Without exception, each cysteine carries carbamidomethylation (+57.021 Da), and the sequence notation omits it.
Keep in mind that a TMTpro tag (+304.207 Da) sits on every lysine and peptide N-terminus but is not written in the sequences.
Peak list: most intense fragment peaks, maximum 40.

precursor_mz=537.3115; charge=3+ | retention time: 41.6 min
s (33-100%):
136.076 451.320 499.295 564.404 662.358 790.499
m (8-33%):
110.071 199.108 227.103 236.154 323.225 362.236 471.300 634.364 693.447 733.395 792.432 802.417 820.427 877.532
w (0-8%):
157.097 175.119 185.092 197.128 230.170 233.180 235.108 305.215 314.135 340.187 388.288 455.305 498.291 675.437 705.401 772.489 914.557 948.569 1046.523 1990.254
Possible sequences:
1. GHYASPEIK [0.99]
PTMs: only the fixed ones
Formula: C61[13C]14H118N14[15N]4O20
Precursor error: +0.4 ppm
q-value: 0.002
Precursor neutral mass: 1608.913 Da
Fragment matches:
m/z 451.320: y1
m/z 564.404: y2
m/z 693.447: y3
m/z 790.499: y4
m/z 877.532: y5
m/z 948.569: y6
m/z 362.236: b1
m/z 499.295: b2
m/z 662.358: b3
m/z 733.395: b4
m/z 820.427: b5
m/z 1046.523: b7
m/z 675.437: y3-H2O
m/z 772.489: y4-H2O
m/z 802.417: b5-H2O
m/z 471.300: a2
m/z 634.364: a3
m/z 705.401: a4
m/z 792.432: a5
m/z 157.097: int SP-CO
m/z 185.092: int SP
m/z 199.108: int PE-CO
m/z 227.103: int PE
m/z 235.108: int YA
m/z 314.135: int SPE
m/z 340.187: int PEI
m/z 110.071: Imm-H
m/z 136.076: Imm-Y
m/z 305.215: intact tag

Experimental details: Sample source (organism): Rattus norvegicus. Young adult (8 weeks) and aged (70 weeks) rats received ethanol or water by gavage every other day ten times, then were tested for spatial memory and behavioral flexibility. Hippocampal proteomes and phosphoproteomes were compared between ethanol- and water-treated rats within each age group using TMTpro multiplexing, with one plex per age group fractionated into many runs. Recorded for this sample: material: hippocampus; time: young adult (8 weeks old at start); tmt mix: ethanol gavage and water gavage rats; fraction: 2. The protease here was trypsin. For these measurements the instrument was Q Exactive HF.